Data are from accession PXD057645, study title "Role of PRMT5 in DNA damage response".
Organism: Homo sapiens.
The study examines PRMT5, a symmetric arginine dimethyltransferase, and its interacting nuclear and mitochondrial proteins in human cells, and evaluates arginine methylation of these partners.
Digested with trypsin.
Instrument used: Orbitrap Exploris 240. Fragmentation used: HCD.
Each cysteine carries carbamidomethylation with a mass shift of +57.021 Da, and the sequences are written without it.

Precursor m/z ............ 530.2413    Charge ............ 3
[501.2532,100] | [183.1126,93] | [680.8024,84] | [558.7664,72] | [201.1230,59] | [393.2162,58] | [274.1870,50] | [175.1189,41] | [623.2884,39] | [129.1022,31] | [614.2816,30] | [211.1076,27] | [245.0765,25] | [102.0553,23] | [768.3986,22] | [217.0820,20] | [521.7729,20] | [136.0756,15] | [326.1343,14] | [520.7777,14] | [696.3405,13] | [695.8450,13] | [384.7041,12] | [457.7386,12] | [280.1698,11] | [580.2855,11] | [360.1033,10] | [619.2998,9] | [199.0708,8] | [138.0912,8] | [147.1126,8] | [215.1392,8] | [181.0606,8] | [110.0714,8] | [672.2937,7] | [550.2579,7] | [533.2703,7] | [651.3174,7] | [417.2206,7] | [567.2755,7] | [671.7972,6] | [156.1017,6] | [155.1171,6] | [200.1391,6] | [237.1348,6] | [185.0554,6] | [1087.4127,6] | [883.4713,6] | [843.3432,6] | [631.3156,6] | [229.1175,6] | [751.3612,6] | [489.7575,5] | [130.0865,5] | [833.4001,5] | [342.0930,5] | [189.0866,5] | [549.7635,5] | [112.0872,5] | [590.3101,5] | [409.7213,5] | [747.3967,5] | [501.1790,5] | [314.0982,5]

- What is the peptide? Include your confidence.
  EVDEDSEPEREVR
Est. probability: 99%

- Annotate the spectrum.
    102.0553 a1
  112.0872 imm. R-NH3
  175.1189 y1
  189.0866 internal SE-CO
  199.0708 internal SE-H2O
  201.1230 a2
  211.1076 b2-H2O
  217.0820 internal SE
  229.1175 b2
  245.0765 internal DE
  274.1870 y2
  280.1698 y4 2+
  326.1343 b3-H2O
  342.0930 internal DED-H2O
  360.1033 internal DED
  384.7041 y6-NH3 2+
  393.2162 y6 2+
  457.7386 y7 2+
  501.2532 y8 2+
  549.7635 y9-H2O 2+
  550.2579 y9-NH3 2+
  558.7664 y9 2+
  614.2816 y10-H2O 2+
  623.2884 y10 2+
  671.7972 y11-H2O 2+
  672.2937 y11-NH3 2+
  680.8024 y11 2+
  768.3986 y6-NH3

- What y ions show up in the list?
  y1, y2, y4, y6, y7, y8, y9, y10 and y11.